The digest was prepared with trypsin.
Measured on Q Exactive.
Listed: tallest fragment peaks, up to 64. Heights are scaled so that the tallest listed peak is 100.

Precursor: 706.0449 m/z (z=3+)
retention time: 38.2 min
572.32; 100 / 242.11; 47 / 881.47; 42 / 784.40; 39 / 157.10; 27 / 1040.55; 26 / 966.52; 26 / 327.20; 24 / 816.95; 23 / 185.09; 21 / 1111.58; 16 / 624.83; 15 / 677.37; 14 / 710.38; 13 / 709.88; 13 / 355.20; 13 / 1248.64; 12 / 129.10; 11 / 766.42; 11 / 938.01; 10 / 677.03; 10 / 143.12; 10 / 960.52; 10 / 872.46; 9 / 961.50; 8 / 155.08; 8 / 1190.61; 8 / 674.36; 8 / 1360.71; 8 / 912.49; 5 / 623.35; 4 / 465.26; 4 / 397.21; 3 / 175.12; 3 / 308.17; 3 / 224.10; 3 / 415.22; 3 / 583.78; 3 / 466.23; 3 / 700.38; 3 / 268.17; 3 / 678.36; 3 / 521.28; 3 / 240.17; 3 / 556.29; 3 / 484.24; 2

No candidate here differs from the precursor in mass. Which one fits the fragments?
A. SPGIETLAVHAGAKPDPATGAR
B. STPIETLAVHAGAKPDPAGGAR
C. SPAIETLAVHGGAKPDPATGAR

The answer is SPGIETLAVHAGAKPDPATGAR, option A. Number of matched b and y ions: 20 for A, 3 for B and 7 for C.

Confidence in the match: almost certain
Interpreted peaks: 155.08 PG internal, 157.10 a2, 175.12 y1, 185.09 b2, 224.10 b3-H2O, 242.11 b3, 268.17 PGI internal, 308.17 AVH internal, 327.20 a4, 355.20 b4, 397.21 PGIE internal, 415.22 ETLA internal, 466.23 b5-H2O, 484.24 b5, 556.29 y12²⁺, 572.32 y6, 624.83 y13²⁺, 674.36 y14²⁺, 677.03 y21³⁺, 677.37 y21³⁺ iso1, 700.38 p-NH3³⁺, 709.88 y15²⁺, 710.38 y15²⁺ iso1, 766.42 y16²⁺, 784.40 y8, 816.95 y17²⁺, 872.46 y18-H2O²⁺, 881.47 y18²⁺, 912.49 y9, 938.01 y19²⁺, 966.52 y20²⁺, 1040.55 y11, 1111.58 y12, 1248.64 y13